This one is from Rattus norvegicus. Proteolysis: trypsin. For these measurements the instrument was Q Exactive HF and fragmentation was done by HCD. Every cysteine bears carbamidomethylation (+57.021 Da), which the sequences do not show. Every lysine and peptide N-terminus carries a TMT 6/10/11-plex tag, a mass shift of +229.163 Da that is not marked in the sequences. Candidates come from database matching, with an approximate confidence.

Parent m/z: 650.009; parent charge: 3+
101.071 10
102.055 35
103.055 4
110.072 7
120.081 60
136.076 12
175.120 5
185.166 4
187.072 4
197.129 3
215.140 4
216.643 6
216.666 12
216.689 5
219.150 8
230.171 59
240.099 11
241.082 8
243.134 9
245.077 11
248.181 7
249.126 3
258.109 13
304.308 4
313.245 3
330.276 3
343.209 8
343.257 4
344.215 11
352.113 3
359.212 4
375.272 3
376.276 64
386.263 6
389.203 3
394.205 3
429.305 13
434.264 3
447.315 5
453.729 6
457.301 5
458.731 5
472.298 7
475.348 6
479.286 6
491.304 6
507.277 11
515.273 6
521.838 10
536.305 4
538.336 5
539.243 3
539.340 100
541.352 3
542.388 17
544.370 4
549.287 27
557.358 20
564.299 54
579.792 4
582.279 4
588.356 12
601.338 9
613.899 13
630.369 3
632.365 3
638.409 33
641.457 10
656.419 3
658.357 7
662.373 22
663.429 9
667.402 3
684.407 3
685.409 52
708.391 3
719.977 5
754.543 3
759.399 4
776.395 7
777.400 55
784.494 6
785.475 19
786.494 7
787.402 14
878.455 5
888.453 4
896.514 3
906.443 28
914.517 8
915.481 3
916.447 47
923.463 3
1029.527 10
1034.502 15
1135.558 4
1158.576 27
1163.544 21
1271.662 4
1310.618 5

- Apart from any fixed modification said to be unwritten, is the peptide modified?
  No, none to report.

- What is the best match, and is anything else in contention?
  FGDLDEQEFVYK
Confidence: very strong

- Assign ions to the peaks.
  imm Q	101.071
imm E	102.055
imm F	120.081
imm Y	136.076
whole tag	230.171
y1	376.276
b2	434.264
y2	539.340
b3	549.287
y3	638.409
b4	662.373
b5	777.400
y4	785.475
y5-H2O	896.514
b6	906.443
y5	914.517
b7	1034.502
b8	1163.544
b9	1310.618
Probable second peptide in the scan: EIEGEEIEIVLAKPPDK [z=4] - b2 472.298, y2 491.304, y3 588.356, b3 601.338, b4 658.357, y4 685.409, b5 787.402, b6 916.447, b7 1029.527, b8 1158.576, b9 1271.662